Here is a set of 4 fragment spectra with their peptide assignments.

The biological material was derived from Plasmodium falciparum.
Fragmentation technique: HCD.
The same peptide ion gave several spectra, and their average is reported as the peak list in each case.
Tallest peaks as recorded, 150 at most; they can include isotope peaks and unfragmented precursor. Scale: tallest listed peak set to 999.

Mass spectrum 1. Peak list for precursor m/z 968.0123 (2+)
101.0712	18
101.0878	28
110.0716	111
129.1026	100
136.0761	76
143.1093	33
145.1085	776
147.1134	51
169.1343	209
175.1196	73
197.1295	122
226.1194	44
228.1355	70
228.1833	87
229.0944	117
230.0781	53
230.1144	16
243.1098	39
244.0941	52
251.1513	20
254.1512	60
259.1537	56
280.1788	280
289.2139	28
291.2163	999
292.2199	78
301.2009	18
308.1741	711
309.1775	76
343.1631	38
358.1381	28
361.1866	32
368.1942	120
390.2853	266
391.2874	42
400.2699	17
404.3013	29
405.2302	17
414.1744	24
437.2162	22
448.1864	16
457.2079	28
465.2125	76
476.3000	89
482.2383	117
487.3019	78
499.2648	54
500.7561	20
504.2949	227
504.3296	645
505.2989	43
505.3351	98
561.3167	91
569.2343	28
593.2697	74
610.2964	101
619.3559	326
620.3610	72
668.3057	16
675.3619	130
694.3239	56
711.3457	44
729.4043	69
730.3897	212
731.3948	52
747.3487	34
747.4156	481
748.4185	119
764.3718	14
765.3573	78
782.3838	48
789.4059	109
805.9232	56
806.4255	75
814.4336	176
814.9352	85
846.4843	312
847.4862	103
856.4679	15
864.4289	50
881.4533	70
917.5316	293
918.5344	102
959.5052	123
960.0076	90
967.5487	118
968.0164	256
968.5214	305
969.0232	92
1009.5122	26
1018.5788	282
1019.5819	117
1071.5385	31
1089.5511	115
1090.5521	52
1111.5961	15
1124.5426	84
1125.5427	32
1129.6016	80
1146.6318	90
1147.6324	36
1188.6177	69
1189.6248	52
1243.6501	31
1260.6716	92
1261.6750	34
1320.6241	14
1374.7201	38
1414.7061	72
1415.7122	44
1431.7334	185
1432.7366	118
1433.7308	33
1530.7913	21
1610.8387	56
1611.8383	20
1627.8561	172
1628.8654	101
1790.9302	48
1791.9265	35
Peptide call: [+144.1021]-YPVGNNQTAVQDNVK[+144.1021] - 0.99
Calculated monoisotopic mass: 1934.0101 Da; Residues whose order the peaks leave open: T8-A9
Assignments: immonium Q = 101.0712; immonium Y = 136.0761; cleaved tag = 145.1085; internal PV-CO = 169.1343; internal PV = 197.1295; internal VQ = 228.1355; internal NN = 229.0944; internal DN = 230.0781; internal QT = 230.1144; internal NQ = 243.1098; internal QD = 244.0941; internal PVG = 254.1512; a1+ = 280.1788; y1+ = 291.2163; y1+ M+1 = 292.2199; b1+ = 308.1741; b1+ M+1 = 309.1775; internal VQD = 343.1631; internal QDN = 358.1381; internal PVGN = 368.1942; y2+ = 390.2853; y2+ M+1 = 391.2874; b2+ = 405.2302; internal GNNQ = 414.1744; internal VQDN = 457.2079; a3+ = 476.3000; internal PVGNN = 482.2383; y3-NH3+ = 487.3019; b3+ = 504.2949; y3+ = 504.3296; b3+ M+1 = 505.2989; y3+ M+1 = 505.3351; b4+ = 561.3167; internal PVGNNQ = 610.2964; y4+ = 619.3559; y4+ M+1 = 620.3610; b5+ = 675.3619; y5-H2O+ = 729.4043; y5-NH3+ = 730.3897; y5-NH3+ M+1 = 731.3948; y5+ = 747.4156; y5+ M+1 = 748.4185; b6+ = 789.4059; y14-NH3++ = 805.9232; y14-NH3++ M+1 = 806.4255; y14++ = 814.4336; y14++ M+1 = 814.9352; y6+ = 846.4843; y6+ M+1 = 847.4862; p-NH3++ = 959.5052; p-NH3++ M+1 = 960.0076; p++ = 968.0164; p++ M+1 = 968.5214; p++ M+2 = 969.0232; y8+ = 1018.5788; y8+ M+1 = 1019.5819; b9-H2O+ = 1071.5385; b9+ = 1089.5511; b9+ M+1 = 1090.5521; y9-NH3+ = 1129.6016; y9+ = 1146.6318; y9+ M+1 = 1147.6324; b10+ = 1188.6177; b10+ M+1 = 1189.6248; y10-NH3+ = 1243.6501; y10+ = 1260.6716; y10+ M+1 = 1261.6750; y11+ = 1374.7201; y14-NH3+ = 1610.8387; y14-NH3+ M+1 = 1611.8383; y14+ = 1627.8561; y14+ M+1 = 1628.8654

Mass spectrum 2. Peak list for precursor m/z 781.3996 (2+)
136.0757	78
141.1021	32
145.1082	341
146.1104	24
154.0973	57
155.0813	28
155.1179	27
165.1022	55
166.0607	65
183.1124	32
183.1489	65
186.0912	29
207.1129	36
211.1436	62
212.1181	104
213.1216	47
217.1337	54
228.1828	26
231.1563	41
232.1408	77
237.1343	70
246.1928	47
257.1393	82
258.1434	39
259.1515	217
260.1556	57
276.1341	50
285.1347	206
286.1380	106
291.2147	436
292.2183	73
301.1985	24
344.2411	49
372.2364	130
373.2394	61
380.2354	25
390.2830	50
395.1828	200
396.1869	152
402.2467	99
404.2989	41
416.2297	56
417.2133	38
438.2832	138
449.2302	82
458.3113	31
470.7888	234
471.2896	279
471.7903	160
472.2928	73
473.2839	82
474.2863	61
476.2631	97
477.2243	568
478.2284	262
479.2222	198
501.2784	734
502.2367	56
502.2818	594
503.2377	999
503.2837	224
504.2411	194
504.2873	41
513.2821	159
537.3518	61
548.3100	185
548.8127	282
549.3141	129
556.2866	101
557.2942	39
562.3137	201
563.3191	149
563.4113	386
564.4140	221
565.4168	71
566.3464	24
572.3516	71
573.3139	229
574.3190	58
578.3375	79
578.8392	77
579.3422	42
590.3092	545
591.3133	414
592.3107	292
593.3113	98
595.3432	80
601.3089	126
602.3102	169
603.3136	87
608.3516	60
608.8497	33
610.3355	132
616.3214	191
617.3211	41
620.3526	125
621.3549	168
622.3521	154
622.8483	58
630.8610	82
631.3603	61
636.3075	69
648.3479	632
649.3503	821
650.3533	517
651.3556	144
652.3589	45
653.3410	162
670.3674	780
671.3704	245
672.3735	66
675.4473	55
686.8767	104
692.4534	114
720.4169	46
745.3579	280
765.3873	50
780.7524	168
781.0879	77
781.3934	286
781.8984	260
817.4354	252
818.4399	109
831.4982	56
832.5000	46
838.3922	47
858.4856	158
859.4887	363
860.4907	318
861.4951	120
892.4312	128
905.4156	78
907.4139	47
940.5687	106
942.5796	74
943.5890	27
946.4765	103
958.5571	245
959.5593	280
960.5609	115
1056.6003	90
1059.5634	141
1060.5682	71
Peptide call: [+144.1021]-WGDIEFPPPFGR - 0.99
Calculated monoisotopic mass: 1560.7847 Da; Residues whose order the peaks leave open: W1-D3, P9-F10, G11-R12
Assignments: cleaved tag = 145.1082; cleaved tag M+1 = 146.1104; y2+ = 232.1408; internal GDI = 286.1380; y4+ = 476.2631; b3+ = 503.2377; b3+ M+1 = 504.2411; y5-NH3+ = 556.2866; y5-NH3+ M+1 = 557.2942; y5+ = 573.3139; y5+ M+1 = 574.3190; b4+ = 616.3214; b4+ M+1 = 617.3211; y6-NH3+ = 653.3410; y6+ = 670.3674; y6+ M+1 = 671.3704; y6+ M+2 = 672.3735; b5+ = 745.3579; p++ = 781.3934; p++ M+1 = 781.8984; y7+ = 817.4354; y7+ M+1 = 818.4399; b6+ = 892.4312; y8+ = 946.4765; y9+ = 1059.5634; y9+ M+1 = 1060.5682

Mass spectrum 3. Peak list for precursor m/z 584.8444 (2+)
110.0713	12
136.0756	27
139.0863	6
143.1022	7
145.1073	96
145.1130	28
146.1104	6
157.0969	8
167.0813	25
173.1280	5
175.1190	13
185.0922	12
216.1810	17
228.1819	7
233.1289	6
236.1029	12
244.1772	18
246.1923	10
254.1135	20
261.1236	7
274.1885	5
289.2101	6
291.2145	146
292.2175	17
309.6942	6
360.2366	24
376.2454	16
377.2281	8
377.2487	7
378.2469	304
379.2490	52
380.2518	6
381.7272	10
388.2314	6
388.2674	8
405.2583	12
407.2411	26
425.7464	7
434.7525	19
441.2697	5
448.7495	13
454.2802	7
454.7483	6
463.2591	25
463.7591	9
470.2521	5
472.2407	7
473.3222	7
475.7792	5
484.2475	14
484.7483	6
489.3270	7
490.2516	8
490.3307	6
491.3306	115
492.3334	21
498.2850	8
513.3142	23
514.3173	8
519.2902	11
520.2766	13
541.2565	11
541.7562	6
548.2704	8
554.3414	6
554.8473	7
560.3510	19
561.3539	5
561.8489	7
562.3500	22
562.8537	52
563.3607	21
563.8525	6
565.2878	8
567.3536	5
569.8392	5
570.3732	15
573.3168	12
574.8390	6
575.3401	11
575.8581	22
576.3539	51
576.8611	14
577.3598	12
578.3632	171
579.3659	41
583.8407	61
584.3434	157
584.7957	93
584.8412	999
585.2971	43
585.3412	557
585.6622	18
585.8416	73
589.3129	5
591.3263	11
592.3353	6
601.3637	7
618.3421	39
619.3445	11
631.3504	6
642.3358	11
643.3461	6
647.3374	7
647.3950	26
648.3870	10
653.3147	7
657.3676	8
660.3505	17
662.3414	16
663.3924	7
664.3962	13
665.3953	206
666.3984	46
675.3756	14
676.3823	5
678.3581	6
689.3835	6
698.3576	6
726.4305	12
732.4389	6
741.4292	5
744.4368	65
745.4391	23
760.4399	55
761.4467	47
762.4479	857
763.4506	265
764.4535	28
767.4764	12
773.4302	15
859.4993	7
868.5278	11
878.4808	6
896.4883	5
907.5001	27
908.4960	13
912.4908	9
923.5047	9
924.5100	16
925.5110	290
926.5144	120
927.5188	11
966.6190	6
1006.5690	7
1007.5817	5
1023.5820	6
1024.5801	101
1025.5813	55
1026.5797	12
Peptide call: [+144.1021]-VYPSSLSK[+144.1021] - 0.99
Calculated monoisotopic mass: 1167.6743 Da; Residues whose order the peaks leave open: none
Assignments: immonium Y = 136.0756; cleaved tag = 145.1073; cleaved tag M+1 = 146.1104; internal PS-CO = 157.0969; internal PS-H2O = 167.0813; internal PS = 185.0922; a1+ = 216.1810; internal YP-CO = 233.1289; b1+ = 244.1772; internal YP = 261.1236; y1-NH3+ = 274.1885; y1+ = 291.2145; y1+ M+1 = 292.2175; y2-H2O+ = 360.2366; y2+ = 378.2469; y2+ M+1 = 379.2490; y2+ M+2 = 380.2518; y6++ = 381.7272; b2+ = 407.2411; y7-NH3++ = 454.7483; y7++ = 463.2591; y7++ M+1 = 463.7591; internal PSSLS = 472.2407; y3-H2O+ = 473.3222; y3+ = 491.3306; y3+ M+1 = 492.3334; y4-H2O+ = 560.3510; y4-H2O+ M+1 = 561.3539; b4-H2O+ = 573.3168; y4+ = 578.3632; y4+ M+1 = 579.3659; p++ = 584.8412; p++ M+1 = 585.3412; p++ M+2 = 585.8416; b4+ = 591.3263; b4+ M+1 = 592.3353; b5-H2O+ = 660.3505; y5+ = 665.3953; y5+ M+1 = 666.3984; b5+ = 678.3581; y6-H2O+ = 744.4368; y6-H2O+ M+1 = 745.4391; y6+ = 762.4479; y6+ M+1 = 763.4506; y6+ M+2 = 764.4535; b6-H2O+ = 773.4302; b7+ = 878.4808; y7-H2O+ = 907.5001; y7-H2O+ M+1 = 908.4960; y7+ = 925.5110; y7+ M+1 = 926.5144; y7+ M+2 = 927.5188

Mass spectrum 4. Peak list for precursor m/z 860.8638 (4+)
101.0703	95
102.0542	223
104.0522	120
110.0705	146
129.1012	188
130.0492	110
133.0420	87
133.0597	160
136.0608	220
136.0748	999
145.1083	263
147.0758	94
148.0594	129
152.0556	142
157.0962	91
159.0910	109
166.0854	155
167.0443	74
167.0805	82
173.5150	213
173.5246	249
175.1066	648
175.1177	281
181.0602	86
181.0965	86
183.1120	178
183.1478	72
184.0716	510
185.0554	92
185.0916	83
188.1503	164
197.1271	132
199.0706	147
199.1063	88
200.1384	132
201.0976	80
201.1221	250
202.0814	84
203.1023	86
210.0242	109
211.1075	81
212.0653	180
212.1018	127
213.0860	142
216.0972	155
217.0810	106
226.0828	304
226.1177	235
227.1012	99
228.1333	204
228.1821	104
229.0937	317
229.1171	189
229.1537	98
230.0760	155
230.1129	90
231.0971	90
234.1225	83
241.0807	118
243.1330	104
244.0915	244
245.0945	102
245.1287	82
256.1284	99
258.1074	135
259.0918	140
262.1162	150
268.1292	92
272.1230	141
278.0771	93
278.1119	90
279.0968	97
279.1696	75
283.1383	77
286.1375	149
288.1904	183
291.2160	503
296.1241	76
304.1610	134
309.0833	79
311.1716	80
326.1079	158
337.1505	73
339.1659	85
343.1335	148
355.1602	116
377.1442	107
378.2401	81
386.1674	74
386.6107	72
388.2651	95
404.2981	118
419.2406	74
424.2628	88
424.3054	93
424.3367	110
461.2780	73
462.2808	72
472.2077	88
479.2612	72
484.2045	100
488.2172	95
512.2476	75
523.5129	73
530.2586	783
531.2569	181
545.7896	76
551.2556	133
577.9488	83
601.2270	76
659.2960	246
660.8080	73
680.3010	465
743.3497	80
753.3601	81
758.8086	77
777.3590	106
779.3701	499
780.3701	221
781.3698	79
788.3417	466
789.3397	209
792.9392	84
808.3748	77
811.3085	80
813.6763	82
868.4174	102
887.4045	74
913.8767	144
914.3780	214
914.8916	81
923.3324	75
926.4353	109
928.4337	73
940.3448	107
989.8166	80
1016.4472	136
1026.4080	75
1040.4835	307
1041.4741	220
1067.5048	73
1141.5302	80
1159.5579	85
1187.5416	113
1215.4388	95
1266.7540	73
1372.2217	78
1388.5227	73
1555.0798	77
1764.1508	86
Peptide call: [+144.1021]-YQDEVFGGFVTEPQEES[+79.9663]EEEVEEPEER - 0.90; else [+144.1021]-YQDEVFGGFVT[+79.9663]EPQEESEEEVEEPEER - 0.10
Calculated monoisotopic mass: 3439.4263 Da; Residues whose order the peaks leave open: Y1-D3, V10-E19, P24-E25
Assignments for the first candidate: immonium Q = 101.0703; immonium E = 102.0542; immonium Y = 136.0748; cleaved tag = 145.1083; y1+ = 175.1177; internal FGG = 262.1162; y2+ = 304.1610; internal EPQ-H2O = 337.1505; internal EPQ = 355.1602; y6-NH3++ = 386.1674; internal QDEV = 472.2077; internal EPQE = 484.2045; y4-H2O+ = 512.2476; y4+ = 530.2586; y4+ M+1 = 531.2569; b3+ = 551.2556; y5+ = 659.2960; b4+ = 680.3010; b5+ = 779.3701; b5+ M+1 = 780.3701; b5+ M+2 = 781.3698; y6+ = 788.3417; y6+ M+1 = 789.3397; y7+ = 887.4045; y15-H3PO4++ = 913.8767; y15-H3PO4++ M+1 = 914.3780; y15-H3PO4++ M+2 = 914.8916; b6+ = 926.4353; y8+ = 1016.4472; b8+ = 1040.4835; b8+ M+1 = 1041.4741; a9+ = 1159.5579; b9+ = 1187.5416